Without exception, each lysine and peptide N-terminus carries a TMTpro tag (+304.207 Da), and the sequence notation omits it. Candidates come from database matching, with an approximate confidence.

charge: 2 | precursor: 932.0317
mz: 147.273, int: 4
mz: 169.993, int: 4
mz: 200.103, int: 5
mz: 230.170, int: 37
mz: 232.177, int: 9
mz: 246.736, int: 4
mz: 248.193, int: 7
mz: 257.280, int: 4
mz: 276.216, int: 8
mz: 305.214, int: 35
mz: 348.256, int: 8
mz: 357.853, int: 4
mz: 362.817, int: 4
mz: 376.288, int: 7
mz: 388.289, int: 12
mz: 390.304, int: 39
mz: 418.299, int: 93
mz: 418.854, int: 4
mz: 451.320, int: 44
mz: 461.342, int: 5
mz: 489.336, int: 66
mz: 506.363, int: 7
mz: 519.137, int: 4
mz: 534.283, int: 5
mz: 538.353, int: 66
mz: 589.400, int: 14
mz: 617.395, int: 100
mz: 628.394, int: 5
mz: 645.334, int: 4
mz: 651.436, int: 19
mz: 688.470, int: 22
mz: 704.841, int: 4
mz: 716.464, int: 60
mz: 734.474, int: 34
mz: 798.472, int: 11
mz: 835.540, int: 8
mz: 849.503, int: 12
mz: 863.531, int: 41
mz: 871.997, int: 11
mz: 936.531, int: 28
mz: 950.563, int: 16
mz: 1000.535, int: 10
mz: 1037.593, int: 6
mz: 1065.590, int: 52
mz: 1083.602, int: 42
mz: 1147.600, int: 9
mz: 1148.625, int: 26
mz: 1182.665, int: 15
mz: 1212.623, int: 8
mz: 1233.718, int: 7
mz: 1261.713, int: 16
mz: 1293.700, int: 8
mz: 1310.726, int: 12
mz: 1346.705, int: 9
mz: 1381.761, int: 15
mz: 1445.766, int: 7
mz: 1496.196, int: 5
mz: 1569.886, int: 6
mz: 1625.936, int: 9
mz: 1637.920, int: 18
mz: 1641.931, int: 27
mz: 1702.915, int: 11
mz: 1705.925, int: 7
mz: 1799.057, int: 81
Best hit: LAQVFSDM(ox)ISK
P(correct): 99%
PTMs: oxidation on M8
Elemental formula: C71[13C]14H141N15[15N]4O24S
Monoisotopic mass: 1862.0469 Da
Mass error: +1.1 ppm
Backbone bonds with an ion: 10 of 10
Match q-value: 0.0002
From protein: Transferrin receptor protein 1 (Tfrc, Q62351)
Residues: 432-442
Precursor neutral mass: 1862.049 Da
Peak labels: int AQ 200.103 | intact tag 305.214 | a1 390.304 | b1 418.299 | y1 451.320 | a2 461.342 | b2 489.336 | y2 538.353 | a3 589.400 | b3 617.395 | y3 651.436 | a4 688.470 | b4 716.464 | y4-CH4SO 734.474 | y4 798.472 | a5 835.540 | y5-CH4SO 849.503 | b5 863.531 | y6-CH4SO 936.531 | b6 950.563 | y6 1000.535 | a7 1037.593 | b7 1065.590 | y7-CH4SO 1083.602 | y7 1147.600 | b8-CH4SO 1148.625 | y8-CH4SO 1182.665 | b8 1212.623 | b9-CH4SO 1261.713 | y9-CH4SO 1310.726 | y10-CH4SO 1381.761 | y10 1445.766

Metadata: The sample analysed here came from Mus musculus. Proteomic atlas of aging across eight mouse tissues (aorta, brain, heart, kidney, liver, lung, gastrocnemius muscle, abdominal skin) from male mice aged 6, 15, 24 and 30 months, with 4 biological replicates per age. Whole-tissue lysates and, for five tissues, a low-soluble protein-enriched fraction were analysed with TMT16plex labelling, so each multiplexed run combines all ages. Conditions of this sample: strain: C57BL/6J; genotype: wild type; mixed in run: ages 6, 15, 24 and 30 months. Digestion enzyme: trypsin. Instrument | Orbitrap Fusion Lumos.